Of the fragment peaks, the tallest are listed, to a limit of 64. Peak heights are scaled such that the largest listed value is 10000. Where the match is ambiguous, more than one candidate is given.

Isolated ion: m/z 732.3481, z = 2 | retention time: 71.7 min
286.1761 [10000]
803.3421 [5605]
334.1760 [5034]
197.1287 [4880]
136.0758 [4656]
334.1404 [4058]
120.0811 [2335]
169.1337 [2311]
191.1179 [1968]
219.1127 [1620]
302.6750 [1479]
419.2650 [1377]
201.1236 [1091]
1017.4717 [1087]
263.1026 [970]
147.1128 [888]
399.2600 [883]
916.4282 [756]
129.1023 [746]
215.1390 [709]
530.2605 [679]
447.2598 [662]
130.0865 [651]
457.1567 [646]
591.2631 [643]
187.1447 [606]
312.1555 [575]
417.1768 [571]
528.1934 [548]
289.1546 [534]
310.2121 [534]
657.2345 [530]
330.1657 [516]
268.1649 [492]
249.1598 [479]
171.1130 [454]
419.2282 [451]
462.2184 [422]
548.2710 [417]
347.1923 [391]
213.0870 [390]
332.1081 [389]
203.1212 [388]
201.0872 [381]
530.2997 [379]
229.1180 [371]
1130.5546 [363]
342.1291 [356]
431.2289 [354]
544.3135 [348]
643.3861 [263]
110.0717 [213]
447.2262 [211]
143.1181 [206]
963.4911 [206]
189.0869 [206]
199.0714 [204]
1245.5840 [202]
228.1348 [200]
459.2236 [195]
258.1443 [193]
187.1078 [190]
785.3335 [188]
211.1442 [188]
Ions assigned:
* 147.1128 = y(1)
* 347.1923 = y(3)
* 591.2631 = y(5)
* 803.3421 = y(7)
* 916.4282 = y(8)
* 1017.4717 = y(9)
* 1130.5546 = y(10)
* 334.1404 = b(3)
* 447.2262 = b(4)
* 548.2710 = b(5)
* 129.1023 = y(1)-H2O
* 130.0865 = y(1)-NH3
* 258.1443 = y(2)-H2O
* 330.1657 = y(3)-NH3
* 785.3335 = y(7)-H2O
* 530.2605 = b(5)-H2O
* 419.2282 = a(4)
* 457.1567 = internal PDDQ[Deamidated]
* 528.1934 = internal PDDQ[Deamidated]A
* 657.2345 = internal PDDQ[Deamidated]AE
* 120.0811 = imm(F)
Proposed peptide: EFGITIPDDQ[Deamidated]AEK, fairly confident
PTMs: deamidation on Q10; Molecular formula: C64H98N14O25; Error: -0.8 ppm; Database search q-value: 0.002

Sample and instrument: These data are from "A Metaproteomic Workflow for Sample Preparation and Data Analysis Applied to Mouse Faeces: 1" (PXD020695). Recorded for this sample: organism: mouse gut metagenome; material: faeces. The proteins underwent trypsin digestion. Instrument: Q Exactive HF (fragmentation by HCD).